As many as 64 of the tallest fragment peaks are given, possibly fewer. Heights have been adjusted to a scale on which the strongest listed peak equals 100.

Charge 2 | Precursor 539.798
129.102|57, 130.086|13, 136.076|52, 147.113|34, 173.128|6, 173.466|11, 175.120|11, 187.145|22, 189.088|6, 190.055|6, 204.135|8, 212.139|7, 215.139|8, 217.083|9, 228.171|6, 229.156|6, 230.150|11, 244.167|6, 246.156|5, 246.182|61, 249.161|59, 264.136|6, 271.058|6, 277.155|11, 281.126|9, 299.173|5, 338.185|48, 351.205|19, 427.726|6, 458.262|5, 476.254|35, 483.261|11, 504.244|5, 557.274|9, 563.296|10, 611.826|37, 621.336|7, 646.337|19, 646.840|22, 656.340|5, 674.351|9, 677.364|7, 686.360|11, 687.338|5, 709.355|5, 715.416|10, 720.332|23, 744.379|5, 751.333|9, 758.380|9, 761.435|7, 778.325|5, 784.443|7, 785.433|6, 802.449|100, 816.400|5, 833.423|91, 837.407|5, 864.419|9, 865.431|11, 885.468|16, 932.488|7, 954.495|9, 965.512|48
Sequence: IYSTRPDVK, 99%
PTMs: none; Elemental formula: C48H79N13O15; Theoretical neutral mass: 1077.5819 Da; Bond coverage: 6 of 8; Taxon: Homo sapiens; Termini: one end was not made by the enzyme
Explained peaks: 147.11 y1 | 246.18 y2 | 458.26 y4 | 715.42 y6 | 802.45 y7 | 965.51 y8 | 483.26 y8 2+ | 277.16 b2 | 621.34 b5 | 833.42 b7 | 932.49 b8 | 129.10 y1-H2O | 130.09 y1-NH3 | 228.17 y2-H2O | 229.16 y2-NH3 | 299.17 y5-NH3 2+ | 784.44 y7-H2O | 816.40 b7-NH3 | 249.16 a2 | 189.09 int. ST | 136.08 immonium Y

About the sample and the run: The sample derives from Homo sapiens. Conditions of this sample: material: immortalized podocytes, streptavidin pulldown; treatment: BioID bait Rac1; genotype: wild type. Proteolysis was carried out with trypsin. Measured on Orbitrap Fusion.